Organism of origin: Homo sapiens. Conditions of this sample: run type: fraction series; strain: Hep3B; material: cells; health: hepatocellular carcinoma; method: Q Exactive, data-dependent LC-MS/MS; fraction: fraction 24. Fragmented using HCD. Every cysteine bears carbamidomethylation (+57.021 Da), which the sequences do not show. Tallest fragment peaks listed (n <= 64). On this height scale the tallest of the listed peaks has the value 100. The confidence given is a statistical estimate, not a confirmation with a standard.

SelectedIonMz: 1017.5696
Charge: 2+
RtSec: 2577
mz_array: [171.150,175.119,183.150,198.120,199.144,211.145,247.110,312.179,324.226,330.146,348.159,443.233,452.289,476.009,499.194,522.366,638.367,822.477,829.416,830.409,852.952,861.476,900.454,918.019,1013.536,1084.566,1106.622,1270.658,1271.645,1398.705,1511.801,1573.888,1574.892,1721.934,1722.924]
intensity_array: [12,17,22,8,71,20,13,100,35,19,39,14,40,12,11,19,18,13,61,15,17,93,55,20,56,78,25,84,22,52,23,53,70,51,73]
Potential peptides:
1. VVIPILQWAIASTTLDHR isolated at M+1, probability 90%
Modifications: none | Elemental formula: C94H153N25O25 | Calculated mass: 2032.1469 Da | Cleavages seen: 11 of 17 | Taxon: Homo sapiens | Precursor neutral mass: 2033.125 Da (M+1 peak) | Residues the ladder does not order: P4-I5, S12-D16
Annotation: y1 (175.12), y2 (312.18), y7 (829.42), y8 (900.45), y9 (1013.54), y10 (1084.57), y11 (1270.66), y12 (1398.71), y13 (1511.80), y15 (1721.93), y15++ (861.48), y16++ (918.02), b2 (199.14), b5 (522.37), y15-NH3++ (852.95), a2 (171.15), int(IP-CO) (183.15), int(IP) (211.15), int(IPI) (324.23), int(PILQ) (452.29), int(PILQW) (638.37), y15 M+1 (1722.92)